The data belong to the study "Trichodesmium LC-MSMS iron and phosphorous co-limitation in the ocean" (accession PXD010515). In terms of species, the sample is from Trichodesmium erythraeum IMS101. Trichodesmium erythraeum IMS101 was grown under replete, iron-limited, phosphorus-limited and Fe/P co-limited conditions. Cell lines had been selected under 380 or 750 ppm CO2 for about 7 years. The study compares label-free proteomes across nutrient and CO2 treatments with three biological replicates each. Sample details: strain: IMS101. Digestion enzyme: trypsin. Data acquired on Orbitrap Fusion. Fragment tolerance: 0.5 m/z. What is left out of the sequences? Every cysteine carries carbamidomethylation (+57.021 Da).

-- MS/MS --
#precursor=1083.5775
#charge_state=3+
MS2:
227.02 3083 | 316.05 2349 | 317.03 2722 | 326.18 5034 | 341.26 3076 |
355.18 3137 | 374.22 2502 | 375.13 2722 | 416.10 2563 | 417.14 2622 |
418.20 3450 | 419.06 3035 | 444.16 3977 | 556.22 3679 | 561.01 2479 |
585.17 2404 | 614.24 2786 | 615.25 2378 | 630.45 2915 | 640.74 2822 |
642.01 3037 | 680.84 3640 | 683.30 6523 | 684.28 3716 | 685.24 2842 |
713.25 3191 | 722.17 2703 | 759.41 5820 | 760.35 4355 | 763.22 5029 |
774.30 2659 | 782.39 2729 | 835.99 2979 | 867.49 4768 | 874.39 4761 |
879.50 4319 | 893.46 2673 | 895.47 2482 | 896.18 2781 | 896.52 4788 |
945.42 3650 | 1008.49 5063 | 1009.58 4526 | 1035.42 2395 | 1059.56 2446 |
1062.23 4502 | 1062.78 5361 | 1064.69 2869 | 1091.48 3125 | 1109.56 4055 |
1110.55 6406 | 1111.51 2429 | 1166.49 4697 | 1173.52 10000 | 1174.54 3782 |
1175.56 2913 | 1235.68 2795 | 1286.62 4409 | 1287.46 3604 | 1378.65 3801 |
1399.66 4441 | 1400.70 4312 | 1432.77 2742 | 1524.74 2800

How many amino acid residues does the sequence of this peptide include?
It contains 29 residues.

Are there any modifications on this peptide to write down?
Yes, report oxidation on M14.

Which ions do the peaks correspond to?
417.14 is y3; 316.05 is y5^2; 759.41 is y6; 874.39 is y7; 945.42 is y8; 1173.52 is y10; 1286.62 is y11; 1399.66 is y12; 341.26 is b3; 683.30 is b6; 782.39 is b7; 895.47 is b8; 1008.49 is b9; 1109.56 is b10; 1166.49 is b11; 1524.74 is b14; 763.22 is b14^2; 614.24 is y5-NH3; 1235.68 is a12; 684.28 is b6 M+1; 1174.54 is y10 M+1; 1287.46 is y11 M+1; 1400.70 is y12 M+1

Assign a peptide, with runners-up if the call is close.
{"RPSNLDVILTGPNM[Oxidation]PEVILDIADQITEIR": 0.99}

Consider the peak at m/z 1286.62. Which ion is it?
For m/z 1286.62, the assignment is y11: the last 11 residues (LDIADQITEIR), charge 1+.

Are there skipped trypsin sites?
None present.

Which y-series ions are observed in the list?
y3, y5, y6, y7, y8, y10, y11 and y12.

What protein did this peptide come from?
Cob(I)yrinic acid a,c-diamide adenosyltransferase (Tery_2088, Q113J6), residues 145 to 173.